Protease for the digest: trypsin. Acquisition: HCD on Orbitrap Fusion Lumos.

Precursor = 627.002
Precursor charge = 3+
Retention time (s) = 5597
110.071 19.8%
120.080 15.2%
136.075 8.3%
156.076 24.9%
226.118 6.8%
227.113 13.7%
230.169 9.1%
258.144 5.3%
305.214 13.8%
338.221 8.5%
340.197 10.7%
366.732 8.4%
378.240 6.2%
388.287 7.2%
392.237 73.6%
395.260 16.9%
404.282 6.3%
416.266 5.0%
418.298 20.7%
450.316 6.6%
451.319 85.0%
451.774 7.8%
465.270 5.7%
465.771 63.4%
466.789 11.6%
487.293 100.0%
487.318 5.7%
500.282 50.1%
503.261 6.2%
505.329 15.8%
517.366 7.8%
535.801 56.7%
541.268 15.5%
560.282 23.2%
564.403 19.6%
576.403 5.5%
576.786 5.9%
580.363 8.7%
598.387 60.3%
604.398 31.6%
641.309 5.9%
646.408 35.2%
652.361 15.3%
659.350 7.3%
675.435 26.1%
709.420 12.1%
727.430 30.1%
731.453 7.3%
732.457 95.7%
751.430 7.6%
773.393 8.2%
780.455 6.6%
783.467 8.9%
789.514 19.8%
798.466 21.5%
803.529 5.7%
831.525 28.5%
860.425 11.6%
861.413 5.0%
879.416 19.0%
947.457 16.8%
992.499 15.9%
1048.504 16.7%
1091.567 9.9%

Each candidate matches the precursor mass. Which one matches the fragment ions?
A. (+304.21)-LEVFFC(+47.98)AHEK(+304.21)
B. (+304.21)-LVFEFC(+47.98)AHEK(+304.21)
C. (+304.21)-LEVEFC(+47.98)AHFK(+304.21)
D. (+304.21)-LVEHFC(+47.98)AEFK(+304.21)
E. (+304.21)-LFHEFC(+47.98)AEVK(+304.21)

D
Number of matched b and y ions: 4 for A, 4 for B, 5 for C, 13 for D and 2 for E.

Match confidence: probable
Matched peaks: 451.32 [y1+], 392.24 [b4++], 465.77 [b5++], 598.39 [y2+], 646.41 [b3+], 727.43 [y3+], 798.47 [y4+], 418.30 [b1+], 110.07 [immonium H], 541.27 [b6++], 120.08 [immonium F], 305.21 [intact tag], 709.42 [y3-H2O+], 783.47 [b4+], 517.37 [b2+], 780.46 [y4-H2O+], 576.79 [b7++], 641.31 [b8++]